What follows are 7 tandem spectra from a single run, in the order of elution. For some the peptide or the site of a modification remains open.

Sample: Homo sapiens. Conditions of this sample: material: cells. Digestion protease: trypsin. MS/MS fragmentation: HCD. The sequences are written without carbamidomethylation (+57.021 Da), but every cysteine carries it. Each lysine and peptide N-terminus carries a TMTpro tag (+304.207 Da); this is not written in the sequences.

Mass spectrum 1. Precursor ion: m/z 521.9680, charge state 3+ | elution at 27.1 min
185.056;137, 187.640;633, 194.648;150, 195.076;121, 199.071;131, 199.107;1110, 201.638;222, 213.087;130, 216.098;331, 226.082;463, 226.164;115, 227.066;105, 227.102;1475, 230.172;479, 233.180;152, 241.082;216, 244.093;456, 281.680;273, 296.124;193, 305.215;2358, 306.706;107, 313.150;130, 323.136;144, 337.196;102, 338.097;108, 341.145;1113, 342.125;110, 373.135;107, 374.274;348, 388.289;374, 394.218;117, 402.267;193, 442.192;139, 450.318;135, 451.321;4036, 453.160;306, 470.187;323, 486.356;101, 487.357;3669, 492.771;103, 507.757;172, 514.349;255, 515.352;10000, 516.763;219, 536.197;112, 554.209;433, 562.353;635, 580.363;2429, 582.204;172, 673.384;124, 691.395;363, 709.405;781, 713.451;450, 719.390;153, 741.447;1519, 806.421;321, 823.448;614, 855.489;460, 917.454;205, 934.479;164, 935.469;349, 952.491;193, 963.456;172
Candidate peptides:
- PLPENEEK (confidence 99%)
Mods: only the fixed ones
Monoisotopic mass: 1562.8801 Da
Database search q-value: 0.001
Source protein: Remodeling and spacing factor 1 (RSF1, Q96T23)
Fragment matches:
185.056;137 = ?, 187.640;633 = ?, 194.648;150 = ?, 195.076;121 = ?, 199.071;131 = ?, 199.107;1110 = int PE-CO, 201.638;222 = ?, 213.087;130 = ?, 216.098;331 = int EN-CO, 226.082;463 = int EN-H2O, 226.164;115 = y1²⁺, 227.066;105 = ?, 227.102;1475 = int PE, 230.172;479 = ?, 233.180;152 = ?, 241.082;216 = ?, 244.093;456 = int EN, 281.680;273 = y2-H2O²⁺, 296.124;193 = ?, 305.215;2358 = intact tag, 306.706;107 = ?, 313.150;130 = ?, 323.136;144 = int PEN-H2O, 337.196;102 = ?, 338.097;108 = ?, 341.145;1113 = int PEN, 342.125;110 = ?, 373.135;107 = int ENE, 374.274;348 = a1, 388.289;374 = ?, 394.218;117 = ?, 402.267;193 = b1, 442.192;139 = ?, 450.318;135 = ?, 451.321;4036 = y1, 453.160;306 = ?, 470.187;323 = int PENE, 486.356;101 = ?, 487.357;3669 = a2, 492.771;103 = ?, 507.757;172 = ?, 514.349;255 = ?, 515.352;10000 = b2, 516.763;219 = y6-NH3²⁺, 536.197;112 = ?, 554.209;433 = ?, 562.353;635 = y2-H2O, 580.363;2429 = y2, 582.204;172 = ?, 673.384;124 = ?, 691.395;363 = y3-H2O, 709.405;781 = y3, 713.451;450 = a4, 719.390;153 = ?, 741.447;1519 = b4, 806.421;321 = y4-NH3, 823.448;614 = y4, 855.489;460 = b5, 917.454;205 = ?, 934.479;164 = y5-H2O, 935.469;349 = y5-NH3, 952.491;193 = y5, 963.456;172 = ?

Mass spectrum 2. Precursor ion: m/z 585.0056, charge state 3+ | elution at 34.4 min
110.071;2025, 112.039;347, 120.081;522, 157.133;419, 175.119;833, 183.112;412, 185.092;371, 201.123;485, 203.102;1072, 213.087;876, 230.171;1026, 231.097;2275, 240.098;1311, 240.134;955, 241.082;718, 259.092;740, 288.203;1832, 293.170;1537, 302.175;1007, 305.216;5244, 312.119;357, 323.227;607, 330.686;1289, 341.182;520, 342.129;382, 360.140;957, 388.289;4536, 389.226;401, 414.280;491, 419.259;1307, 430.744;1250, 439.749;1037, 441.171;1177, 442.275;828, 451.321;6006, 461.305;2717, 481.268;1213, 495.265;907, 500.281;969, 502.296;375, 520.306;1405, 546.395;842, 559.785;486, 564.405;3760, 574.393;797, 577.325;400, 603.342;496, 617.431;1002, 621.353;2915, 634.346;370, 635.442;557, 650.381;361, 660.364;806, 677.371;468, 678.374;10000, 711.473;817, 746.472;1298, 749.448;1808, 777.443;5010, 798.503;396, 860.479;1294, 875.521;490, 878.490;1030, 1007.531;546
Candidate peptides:
- NTTGVTEE[Dehydrated]ALK (confidence 75%)
- NTTGVTE[Dehydrated]EALK (confidence 10%)
Too few site-determining ions to place the modification firmly.
Source protein: Spectrin alpha chain, non-erythrocytic 1 (SPTAN1, Q13813)
Fragment matches, assuming the first:
110.071;2025 = ?, 112.039;347 = ?, 120.081;522 = ?, 157.133;419 = ?, 175.119;833 = ?, 183.112;412 = int VT-H2O, 185.092;371 = int TT-H2O, 201.123;485 = int VT, 203.102;1072 = int TT, 213.087;876 = int EE[Dehydrated]-CO, 230.171;1026 = ?, 231.097;2275 = int TE, 240.098;1311 = ?, 240.134;955 = ?, 241.082;718 = int EE[Dehydrated], 259.092;740 = ?, 288.203;1832 = ?, 293.170;1537 = ?, 302.175;1007 = ?, 305.216;5244 = intact tag, 312.119;357 = int EE[Dehydrated]A, 323.227;607 = ?, 330.686;1289 = ?, 341.182;520 = ?, 342.129;382 = int TEE[Dehydrated], 360.140;957 = ?, 388.289;4536 = ?, 389.226;401 = ?, 414.280;491 = ?, 419.259;1307 = b1, 430.744;1250 = ?, 439.749;1037 = ?, 441.171;1177 = ?, 442.275;828 = ?, 451.321;6006 = y1, 461.305;2717 = ?, 481.268;1213 = ?, 495.265;907 = ?, 500.281;969 = ?, 502.296;375 = b2-H2O, 520.306;1405 = b2, 546.395;842 = y2-H2O, 559.785;486 = ?, 564.405;3760 = y2, 574.393;797 = ?, 577.325;400 = ?, 603.342;496 = b3-H2O, 617.431;1002 = y3-H2O, 621.353;2915 = b3, 634.346;370 = ?, 635.442;557 = y3, 650.381;361 = a4, 660.364;806 = b4-H2O, 677.371;468 = ?, 678.374;10000 = b4, 711.473;817 = ?, 746.472;1298 = y4, 749.448;1808 = a5, 777.443;5010 = b5, 798.503;396 = ?, 860.479;1294 = b6-H2O, 875.521;490 = y5, 878.490;1030 = b6, 1007.531;546 = b7

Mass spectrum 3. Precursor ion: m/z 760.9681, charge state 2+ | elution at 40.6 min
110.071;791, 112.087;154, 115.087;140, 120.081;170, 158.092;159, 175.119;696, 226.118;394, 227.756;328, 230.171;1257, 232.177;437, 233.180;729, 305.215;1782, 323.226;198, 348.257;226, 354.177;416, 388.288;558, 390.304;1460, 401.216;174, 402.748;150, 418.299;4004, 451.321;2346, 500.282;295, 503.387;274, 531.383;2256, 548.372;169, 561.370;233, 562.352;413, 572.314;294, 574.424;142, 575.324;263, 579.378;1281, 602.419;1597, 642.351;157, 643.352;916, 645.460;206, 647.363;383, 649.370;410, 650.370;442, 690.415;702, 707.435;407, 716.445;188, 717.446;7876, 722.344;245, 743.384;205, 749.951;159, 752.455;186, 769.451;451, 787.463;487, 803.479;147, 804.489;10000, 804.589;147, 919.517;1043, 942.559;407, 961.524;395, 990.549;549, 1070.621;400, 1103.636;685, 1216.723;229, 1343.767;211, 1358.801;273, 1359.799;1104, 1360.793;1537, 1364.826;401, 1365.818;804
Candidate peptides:
- LLADPQQK (confidence 99%)
Mods: only the fixed ones
Monoisotopic mass: 1519.9219 Da
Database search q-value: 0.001
Source protein: Nucleolar protein 11 (NOL11, Q9H8H0)
Fragment matches:
110.071;791 = ?, 112.087;154 = ?, 115.087;140 = ?, 120.081;170 = ?, 158.092;159 = ?, 175.119;696 = ?, 226.118;394 = int PQ, 227.756;328 = ?, 230.171;1257 = ?, 232.177;437 = ?, 233.180;729 = ?, 305.215;1782 = intact tag, 323.226;198 = ?, 348.257;226 = ?, 354.177;416 = int PQQ, 388.288;558 = ?, 390.304;1460 = a1, 401.216;174 = ?, 402.748;150 = y4²⁺, 418.299;4004 = b1, 451.321;2346 = y1, 500.282;295 = ?, 503.387;274 = a2, 531.383;2256 = b2, 548.372;169 = ?, 561.370;233 = y2-H2O, 562.352;413 = y2-NH3, 572.314;294 = ?, 574.424;142 = a3, 575.324;263 = ?, 579.378;1281 = y2, 602.419;1597 = b3, 642.351;157 = ?, 643.352;916 = ?, 645.460;206 = ?, 647.363;383 = ?, 649.370;410 = ?, 650.370;442 = ?, 690.415;702 = y3-NH3, 707.435;407 = y3, 716.445;188 = ?, 717.446;7876 = b4, 722.344;245 = ?, 743.384;205 = ?, 749.951;159 = ?, 752.455;186 = precursor-NH3²⁺, 769.451;451 = ?, 787.463;487 = y4-NH3, 803.479;147 = ?, 804.489;10000 = y4, 804.589;147 = ?, 919.517;1043 = y5, 942.559;407 = b6, 961.524;395 = ?, 990.549;549 = y6, 1070.621;400 = b7, 1103.636;685 = y7, 1216.723;229 = ?, 1343.767;211 = ?, 1358.801;273 = ?, 1359.799;1104 = ?, 1360.793;1537 = ?, 1364.826;401 = ?, 1365.818;804 = ?

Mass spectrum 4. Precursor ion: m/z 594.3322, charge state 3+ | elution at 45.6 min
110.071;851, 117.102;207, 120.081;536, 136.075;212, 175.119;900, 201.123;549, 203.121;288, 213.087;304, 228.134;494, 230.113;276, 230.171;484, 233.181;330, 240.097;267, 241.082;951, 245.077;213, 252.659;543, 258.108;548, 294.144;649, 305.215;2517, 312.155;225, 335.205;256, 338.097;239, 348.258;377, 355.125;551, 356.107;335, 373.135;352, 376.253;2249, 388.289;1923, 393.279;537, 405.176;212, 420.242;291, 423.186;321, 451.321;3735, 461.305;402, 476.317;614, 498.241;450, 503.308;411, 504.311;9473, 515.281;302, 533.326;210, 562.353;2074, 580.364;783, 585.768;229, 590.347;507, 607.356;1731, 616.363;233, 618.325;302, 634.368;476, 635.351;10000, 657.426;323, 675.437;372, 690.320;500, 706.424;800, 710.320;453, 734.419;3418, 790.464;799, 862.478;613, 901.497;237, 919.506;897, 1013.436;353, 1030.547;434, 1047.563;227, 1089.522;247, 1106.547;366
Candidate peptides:
- AQMVQEDLE[Dehydrated]K (confidence 80%)
Fragment matches:
110.071;851 = ?, 117.102;207 = ?, 120.081;536 = ?, 136.075;212 = ?, 175.119;900 = ?, 201.123;549 = ?, 203.121;288 = ?, 213.087;304 = ?, 228.134;494 = int VQ, 230.113;276 = int QE-CO, 230.171;484 = ?, 233.181;330 = ?, 240.097;267 = int QE-H2O, 241.082;951 = ?, 245.077;213 = int ED, 252.659;543 = ?, 258.108;548 = int QE, 294.144;649 = ?, 305.215;2517 = intact tag, 312.155;225 = ?, 335.205;256 = ?, 338.097;239 = ?, 348.258;377 = a1, 355.125;551 = int QED-H2O, 356.107;335 = ?, 373.135;352 = int QED, 376.253;2249 = b1, 388.289;1923 = ?, 393.279;537 = ?, 405.176;212 = ?, 420.242;291 = ?, 423.186;321 = ?, 451.321;3735 = y1, 461.305;402 = ?, 476.317;614 = a2, 498.241;450 = ?, 503.308;411 = ?, 504.311;9473 = b2, 515.281;302 = y6-H2O²⁺, 533.326;210 = ?, 562.353;2074 = y2, 580.364;783 = ?, 585.768;229 = ?, 590.347;507 = ?, 607.356;1731 = a3, 616.363;233 = ?, 618.325;302 = b3-NH3, 634.368;476 = ?, 635.351;10000 = b3, 657.426;323 = y3-H2O, 675.437;372 = y3, 690.320;500 = ?, 706.424;800 = a4, 710.320;453 = ?, 734.419;3418 = b4, 790.464;799 = y4, 862.478;613 = b5, 901.497;237 = y5-H2O, 919.506;897 = y5, 1013.436;353 = ?, 1030.547;434 = y6-NH3, 1047.563;227 = y6, 1089.522;247 = b7-NH3, 1106.547;366 = b7

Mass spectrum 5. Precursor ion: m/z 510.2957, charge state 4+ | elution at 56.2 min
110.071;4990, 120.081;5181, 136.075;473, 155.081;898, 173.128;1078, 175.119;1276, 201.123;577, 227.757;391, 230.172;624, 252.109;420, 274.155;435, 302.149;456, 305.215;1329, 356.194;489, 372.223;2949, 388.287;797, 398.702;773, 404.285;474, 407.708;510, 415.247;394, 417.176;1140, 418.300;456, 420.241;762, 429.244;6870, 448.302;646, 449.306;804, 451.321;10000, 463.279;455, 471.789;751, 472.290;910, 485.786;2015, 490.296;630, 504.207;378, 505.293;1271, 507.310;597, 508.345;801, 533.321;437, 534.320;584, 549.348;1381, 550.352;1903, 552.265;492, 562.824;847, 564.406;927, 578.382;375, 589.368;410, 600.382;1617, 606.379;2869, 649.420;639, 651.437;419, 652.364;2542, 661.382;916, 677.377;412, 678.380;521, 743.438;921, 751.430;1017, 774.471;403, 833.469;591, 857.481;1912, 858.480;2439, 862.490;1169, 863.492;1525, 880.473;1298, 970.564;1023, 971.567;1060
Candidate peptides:
- TTVHNIPGFDSIK at M+1 (confidence 99%)
Mods: only the fixed ones
Monoisotopic mass: 2036.1552 Da
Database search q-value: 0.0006
Source protein: Protein kintoun (DNAAF2, Q9NVR5)
Fragment matches:
110.071;4990 = imm(H), 120.081;5181 = imm(F), 136.075;473 = ?, 155.081;898 = int PG, 173.128;1078 = int TV-CO, 175.119;1276 = ?, 201.123;577 = int TV, 227.757;391 = ?, 230.172;624 = ?, 252.109;420 = int HN, 274.155;435 = ?, 302.149;456 = int PGF, 305.215;1329 = intact tag, 356.194;489 = ?, 372.223;2949 = b4²⁺, 388.287;797 = ?, 398.702;773 = ?, 404.285;474 = ?, 407.708;510 = ?, 415.247;394 = ?, 417.176;1140 = int PGFD, 418.300;456 = ?, 420.241;762 = b5-H2O²⁺, 429.244;6870 = b5²⁺, 448.302;646 = ?, 449.306;804 = ?, 451.321;10000 = y1, 463.279;455 = ?, 471.789;751 = ?, 472.290;910 = ?, 485.786;2015 = b6²⁺, 490.296;630 = ?, 504.207;378 = int PGFDS, 505.293;1271 = ?, 507.310;597 = b2, 508.345;801 = ?, 533.321;437 = ?, 534.320;584 = ?, 549.348;1381 = ?, 550.352;1903 = ?, 552.265;492 = ?, 562.824;847 = b8²⁺, 564.406;927 = y2, 578.382;375 = a3, 589.368;410 = ?, 600.382;1617 = ?, 606.379;2869 = b3, 649.420;639 = ?, 651.437;419 = y3, 652.364;2542 = ?, 661.382;916 = ?, 677.377;412 = ?, 678.380;521 = ?, 743.438;921 = b4, 751.430;1017 = ?, 774.471;403 = ?, 833.469;591 = ?, 857.481;1912 = b5, 858.480;2439 = b5 M+1, 862.490;1169 = ?, 863.492;1525 = ?, 880.473;1298 = ?, 970.564;1023 = b6, 971.567;1060 = b6 M+1

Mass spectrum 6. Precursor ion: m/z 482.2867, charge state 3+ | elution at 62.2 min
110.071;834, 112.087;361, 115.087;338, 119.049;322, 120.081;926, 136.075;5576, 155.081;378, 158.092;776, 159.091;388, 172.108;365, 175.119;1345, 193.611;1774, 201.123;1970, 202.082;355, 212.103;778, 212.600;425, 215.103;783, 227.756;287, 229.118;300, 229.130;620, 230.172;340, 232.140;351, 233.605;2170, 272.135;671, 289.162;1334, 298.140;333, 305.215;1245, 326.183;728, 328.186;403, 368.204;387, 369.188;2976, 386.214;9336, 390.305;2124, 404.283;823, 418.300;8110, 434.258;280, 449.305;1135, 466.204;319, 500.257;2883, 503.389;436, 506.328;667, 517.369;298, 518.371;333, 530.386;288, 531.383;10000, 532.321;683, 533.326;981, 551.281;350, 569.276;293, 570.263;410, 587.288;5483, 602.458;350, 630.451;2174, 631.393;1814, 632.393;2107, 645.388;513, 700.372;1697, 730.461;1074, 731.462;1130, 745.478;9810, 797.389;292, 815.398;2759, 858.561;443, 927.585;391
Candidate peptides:
- ILVDLSNPGGR (confidence 99%)
Mods: only the fixed ones
Monoisotopic mass: 1443.8370 Da
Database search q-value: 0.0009
Source protein: Plexin-A1 (PLXNA1, Q9UIW2)
Fragment matches:
110.071;834 = ?, 112.087;361 = imm(R-NH3), 115.087;338 = ?, 119.049;322 = ?, 120.081;926 = ?, 136.075;5576 = ?, 155.081;378 = int PG, 158.092;776 = y1-NH3, 159.091;388 = ?, 172.108;365 = ?, 175.119;1345 = y1, 193.611;1774 = y4²⁺, 201.123;1970 = int LS, 202.082;355 = int SN, 212.103;778 = int NP, 212.600;425 = ?, 215.103;783 = int VD, 227.756;287 = ?, 229.118;300 = int DL, 229.130;620 = ?, 230.172;340 = ?, 232.140;351 = y2, 233.605;2170 = ?, 272.135;671 = y3-NH3, 289.162;1334 = y3, 298.140;333 = ?, 305.215;1245 = intact tag, 326.183;728 = ?, 328.186;403 = int LVD, 368.204;387 = y4-H2O, 369.188;2976 = y4-NH3, 386.214;9336 = y4, 390.305;2124 = a1, 404.283;823 = ?, 418.300;8110 = b1, 434.258;280 = ?, 449.305;1135 = ?, 466.204;319 = ?, 500.257;2883 = y5, 503.389;436 = a2, 506.328;667 = ?, 517.369;298 = ?, 518.371;333 = ?, 530.386;288 = ?, 531.383;10000 = b2, 532.321;683 = ?, 533.326;981 = ?, 551.281;350 = ?, 569.276;293 = y6-H2O, 570.263;410 = y6-NH3, 587.288;5483 = y6, 602.458;350 = a3, 630.451;2174 = b3, 631.393;1814 = ?, 632.393;2107 = ?, 645.388;513 = ?, 700.372;1697 = y7, 730.461;1074 = ?, 731.462;1130 = ?, 745.478;9810 = b4, 797.389;292 = y8-H2O, 815.398;2759 = y8, 858.561;443 = b5, 927.585;391 = b6-H2O

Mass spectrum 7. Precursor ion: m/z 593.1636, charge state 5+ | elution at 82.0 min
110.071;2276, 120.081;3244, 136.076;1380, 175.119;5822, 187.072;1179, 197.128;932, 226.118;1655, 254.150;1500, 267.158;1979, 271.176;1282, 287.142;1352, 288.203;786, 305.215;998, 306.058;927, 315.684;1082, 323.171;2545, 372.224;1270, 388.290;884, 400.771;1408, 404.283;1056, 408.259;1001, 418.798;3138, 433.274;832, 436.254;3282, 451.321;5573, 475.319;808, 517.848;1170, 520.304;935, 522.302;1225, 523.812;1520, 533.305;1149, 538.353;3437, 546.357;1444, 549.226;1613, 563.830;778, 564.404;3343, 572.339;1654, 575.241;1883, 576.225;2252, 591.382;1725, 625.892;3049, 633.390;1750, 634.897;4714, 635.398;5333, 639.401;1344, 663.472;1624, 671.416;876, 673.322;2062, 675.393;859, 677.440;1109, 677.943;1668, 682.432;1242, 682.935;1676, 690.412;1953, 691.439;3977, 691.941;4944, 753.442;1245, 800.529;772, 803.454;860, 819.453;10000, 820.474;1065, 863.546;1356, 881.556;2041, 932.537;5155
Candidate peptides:
- VKPTFSLPPQLPPPVNTSK at M+2 (confidence 99%)
Mods: only the fixed ones
Monoisotopic mass: 2958.7728 Da
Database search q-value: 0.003
Source protein: DNA-directed RNA polymerase, mitochondrial (POLRMT, O00411)
Fragment matches:
110.071;2276 = ?, 120.081;3244 = imm(F), 136.076;1380 = ?, 175.119;5822 = ?, 187.072;1179 = ?, 197.128;932 = ?, 226.118;1655 = ?, 254.150;1500 = ?, 267.158;1979 = ?, 271.176;1282 = ?, 287.142;1352 = ?, 288.203;786 = ?, 305.215;998 = intact tag, 306.058;927 = ?, 315.684;1082 = ?, 323.171;2545 = int PPQ, 372.224;1270 = ?, 388.290;884 = ?, 400.771;1408 = ?, 404.283;1056 = b1, 408.259;1001 = ?, 418.798;3138 = b2²⁺, 433.274;832 = ?, 436.254;3282 = int LPPQ, 451.321;5573 = y1, 475.319;808 = ?, 517.848;1170 = b4²⁺, 520.304;935 = ?, 522.302;1225 = ?, 523.812;1520 = y7²⁺, 533.305;1149 = int PPQLP, 538.353;3437 = y2, 546.357;1444 = ?, 549.226;1613 = ?, 563.830;778 = y8-NH3²⁺, 564.404;3343 = ?, 572.339;1654 = y8²⁺, 575.241;1883 = ?, 576.225;2252 = ?, 591.382;1725 = b5²⁺, 625.892;3049 = b6-H2O²⁺, 633.390;1750 = ?, 634.897;4714 = b6²⁺, 635.398;5333 = b6²⁺ M+1, 639.401;1344 = y3, 663.472;1624 = ?, 671.416;876 = ?, 673.322;2062 = ?, 675.393;859 = ?, 677.440;1109 = ?, 677.943;1668 = ?, 682.432;1242 = b7-H2O²⁺, 682.935;1676 = b7-H2O²⁺ M+1, 690.412;1953 = ?, 691.439;3977 = b7²⁺, 691.941;4944 = b7²⁺ M+1, 753.442;1245 = y4, 800.529;772 = ?, 803.454;860 = ?, 819.453;10000 = ?, 820.474;1065 = ?, 863.546;1356 = ?, 881.556;2041 = ?, 932.537;5155 = y6-NH3